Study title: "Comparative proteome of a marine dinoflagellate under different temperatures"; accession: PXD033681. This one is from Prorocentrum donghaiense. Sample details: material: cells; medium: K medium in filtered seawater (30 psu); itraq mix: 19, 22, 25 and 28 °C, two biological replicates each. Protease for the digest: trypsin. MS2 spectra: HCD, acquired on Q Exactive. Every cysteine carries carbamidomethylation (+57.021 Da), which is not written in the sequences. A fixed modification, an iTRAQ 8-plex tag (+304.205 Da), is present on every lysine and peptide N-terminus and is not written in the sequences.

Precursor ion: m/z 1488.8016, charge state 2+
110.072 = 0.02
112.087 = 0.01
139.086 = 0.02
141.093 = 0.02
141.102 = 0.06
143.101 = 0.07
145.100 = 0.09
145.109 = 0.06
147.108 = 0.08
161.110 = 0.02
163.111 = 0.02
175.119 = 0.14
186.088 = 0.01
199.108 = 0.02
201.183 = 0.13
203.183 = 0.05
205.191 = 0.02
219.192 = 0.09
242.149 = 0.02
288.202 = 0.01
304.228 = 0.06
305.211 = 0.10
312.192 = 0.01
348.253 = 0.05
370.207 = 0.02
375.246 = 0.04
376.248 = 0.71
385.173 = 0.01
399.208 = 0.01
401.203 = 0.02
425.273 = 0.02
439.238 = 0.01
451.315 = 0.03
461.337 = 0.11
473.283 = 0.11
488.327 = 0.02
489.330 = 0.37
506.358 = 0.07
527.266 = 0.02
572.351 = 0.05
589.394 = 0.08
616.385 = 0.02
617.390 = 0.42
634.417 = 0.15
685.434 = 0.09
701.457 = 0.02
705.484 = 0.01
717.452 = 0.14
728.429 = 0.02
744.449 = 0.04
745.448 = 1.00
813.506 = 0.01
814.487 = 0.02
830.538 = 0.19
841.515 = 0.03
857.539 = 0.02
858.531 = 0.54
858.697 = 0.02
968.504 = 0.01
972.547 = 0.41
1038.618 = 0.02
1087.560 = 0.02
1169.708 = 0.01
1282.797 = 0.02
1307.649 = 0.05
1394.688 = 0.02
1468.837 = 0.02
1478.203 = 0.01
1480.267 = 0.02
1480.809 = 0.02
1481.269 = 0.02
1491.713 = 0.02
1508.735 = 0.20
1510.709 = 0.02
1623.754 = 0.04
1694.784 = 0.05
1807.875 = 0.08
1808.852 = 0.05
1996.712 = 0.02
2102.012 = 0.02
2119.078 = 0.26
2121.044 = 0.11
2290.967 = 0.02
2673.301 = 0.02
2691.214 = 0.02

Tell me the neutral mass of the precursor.
Neutral mass: 2975.589 Da; formula: (m/z − 1.00728) × 2.

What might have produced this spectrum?
ALQQIPTILADNSGYDSAELVGQLR
P(correct): 99%

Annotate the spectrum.
745.448: b4 | 376.248: b1 | 858.531: b5 | 617.390: b3 | 972.547: y9 | 489.330: b2 | 2119.078: y20 | 1508.735: y14 | 830.538: a5 | 175.119: y1 | 717.452: a4 | 473.283: y4 | 461.337: a2 | 305.211: tag ion | 685.434: y6 | 589.394: a3 | 1807.875: y17 | 1694.784: y16 | 572.351: y5 | 348.253: a1 | 1307.649: y12 | 1623.754: y15 | 841.515: b5-NH3 | 814.487: y7 | 242.149: int(LQ) | 1282.797: b9 | 1394.688: y13 | 370.207: int(LQQ) | 728.429: b4-NH3 | 1491.713: y14-NH3 | 1480.267: precursor-NH3++ | 199.108: int(PT) | 1038.618: b7-H2O | 2102.012: y20-NH3 | 425.273: int(IPTI) | 401.203: int(SAEL) | 1087.560: y10 | 186.088: int(GQ) | 288.202: y2 | 312.192: int(IPT) | 1169.708: b8 | 112.087: Imm-R-NH3

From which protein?
CCT-beta (PCOR1329_LOCUS18921, A0ABN9RBZ9, Prorocentrum cordatum), residues 445 to 469; number of other genes with the same peptide: 2.

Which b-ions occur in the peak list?
b1, b2, b3, b4, b5, b8 and b9.

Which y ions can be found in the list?
y1, y2, y4, y5, y6, y7, y9, y10, y12, y13, y14, y15, y16, y17 and y20.